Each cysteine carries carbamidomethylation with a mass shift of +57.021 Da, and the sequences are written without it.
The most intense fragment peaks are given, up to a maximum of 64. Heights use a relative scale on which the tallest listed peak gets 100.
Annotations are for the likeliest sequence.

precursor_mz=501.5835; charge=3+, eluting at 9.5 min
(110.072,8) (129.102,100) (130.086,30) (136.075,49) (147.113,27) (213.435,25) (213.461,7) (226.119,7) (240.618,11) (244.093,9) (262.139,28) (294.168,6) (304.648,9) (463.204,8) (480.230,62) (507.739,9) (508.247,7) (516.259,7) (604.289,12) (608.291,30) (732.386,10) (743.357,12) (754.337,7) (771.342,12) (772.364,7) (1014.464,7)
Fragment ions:
  147.113 y1
  262.139 y2
  604.289 y5
  732.386 y6
  294.168 b2
  480.230 b4
  240.618 b4++
  608.291 b5
  304.648 b5++
  771.342 b6
  1014.464 b8
  507.739 b8++
  129.102 y1-H2O
  130.086 y1-NH3
  463.204 b4-NH3
  754.337 b6-NH3
  743.357 a6
  244.093 DQ internal
  110.072 H immonium
  136.075 Y immonium
Peptide: RHADQYKDQVDK
ID confidence: firm
Precursor error: +0.9 ppm | Matched intensity: 88% | Cleavages seen: 8 of 11 | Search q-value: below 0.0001 | Source protein: Myosin motor domain-containing protein (DPMN_026642, A0A9D4RDQ0) | Location: 1756-1767 | Taxon: Dreissena polymorpha | Observed mass: 1501.729 Da | Order not fixed by the main ion series: R1-H2, A3-D4, Q9-V10

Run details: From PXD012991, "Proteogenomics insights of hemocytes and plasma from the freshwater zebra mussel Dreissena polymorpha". The sample was prepared from Dreissena polymorpha. Peptides were produced with trypsin as the protease. Spectra were acquired on Q Exactive.